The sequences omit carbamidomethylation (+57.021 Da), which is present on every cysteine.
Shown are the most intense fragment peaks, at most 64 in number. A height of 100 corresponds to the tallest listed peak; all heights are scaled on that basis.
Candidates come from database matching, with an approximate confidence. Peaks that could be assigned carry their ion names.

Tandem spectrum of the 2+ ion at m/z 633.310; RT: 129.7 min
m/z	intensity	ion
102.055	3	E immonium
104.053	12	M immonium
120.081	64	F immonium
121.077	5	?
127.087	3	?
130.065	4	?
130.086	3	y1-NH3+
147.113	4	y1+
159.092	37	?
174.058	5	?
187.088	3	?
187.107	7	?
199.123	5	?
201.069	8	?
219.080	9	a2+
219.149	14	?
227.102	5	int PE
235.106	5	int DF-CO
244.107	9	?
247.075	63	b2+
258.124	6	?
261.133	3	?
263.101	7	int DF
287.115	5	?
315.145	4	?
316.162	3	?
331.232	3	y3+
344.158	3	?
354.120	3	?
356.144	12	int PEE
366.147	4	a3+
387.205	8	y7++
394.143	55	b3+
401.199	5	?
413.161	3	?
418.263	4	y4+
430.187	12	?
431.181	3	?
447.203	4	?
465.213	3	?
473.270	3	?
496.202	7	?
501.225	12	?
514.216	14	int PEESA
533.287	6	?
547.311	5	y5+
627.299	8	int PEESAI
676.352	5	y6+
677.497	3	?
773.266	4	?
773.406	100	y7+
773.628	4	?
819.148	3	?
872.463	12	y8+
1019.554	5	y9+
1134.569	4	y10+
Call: MDFVPEESAIK, probability 0.99
PTMs: none | Theoretical neutral mass: 1264.6009 Da | Explained intensity: 68% | Measured neutral mass: 1264.605 Da

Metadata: The sample originates from Physcomitrium patens. Conditions of this sample: material: protonema; treatment: high light; time: 1 h; mixed genotypes: wild type background (plastid roGFP2 sensor line) and gr1 knockout. Digestion enzyme: trypsin. The instrument was Q Exactive, and the fragmentation method was HCD.